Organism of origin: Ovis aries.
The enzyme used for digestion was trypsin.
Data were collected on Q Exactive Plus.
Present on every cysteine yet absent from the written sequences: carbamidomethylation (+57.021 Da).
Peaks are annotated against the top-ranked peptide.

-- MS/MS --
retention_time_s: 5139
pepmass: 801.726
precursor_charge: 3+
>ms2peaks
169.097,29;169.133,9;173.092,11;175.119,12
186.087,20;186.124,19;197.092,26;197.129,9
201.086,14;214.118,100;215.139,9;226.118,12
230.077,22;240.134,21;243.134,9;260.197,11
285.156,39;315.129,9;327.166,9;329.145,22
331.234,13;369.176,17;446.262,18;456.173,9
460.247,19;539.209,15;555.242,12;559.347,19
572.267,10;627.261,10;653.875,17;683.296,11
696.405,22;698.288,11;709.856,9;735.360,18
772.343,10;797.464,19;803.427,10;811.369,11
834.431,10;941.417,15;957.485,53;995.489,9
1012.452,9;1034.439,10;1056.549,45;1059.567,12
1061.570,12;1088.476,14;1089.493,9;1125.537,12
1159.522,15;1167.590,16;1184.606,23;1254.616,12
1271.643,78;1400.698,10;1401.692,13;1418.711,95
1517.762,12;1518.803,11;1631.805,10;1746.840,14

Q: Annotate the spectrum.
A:
* 260.197 = y2 +LK
* 331.234 = y3 +A
* 446.262 = y4 +D
* 559.347 = y5 +L
* 696.405 = y6 +H
* 957.485 = y8 +CT
* 1056.549 = y9 +V
* 1184.606 = y10 +Q
* 1271.643 = y11 +S
* 1418.711 = y12 +F
* 709.856 = y12²⁺
* 1517.762 = y13 +V
* 1631.805 = y14 +N
* 1746.840 = y15 +D
* 995.489 = y18²⁺ +GSV
* 214.118 = b2 +VN
* 285.156 = b3 +A
* 772.343 = b8
* 1167.590 = y10-NH3
* 1254.616 = y11-NH3
* 1400.698 = y12-H2O
* 1401.692 = y12-NH3
* 197.092 = b2-NH3
* 186.124 = a2
* 173.092 = internal-AE-CO
* 186.087 = internal-NA
* 201.086 = internal-AE
* 230.077 = internal-DN
* 315.129 = internal-NAE
* 329.145 = internal-VDN

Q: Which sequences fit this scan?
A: VNAEGSVDNVFSQVCTHLDALK
Confidence in the match: confident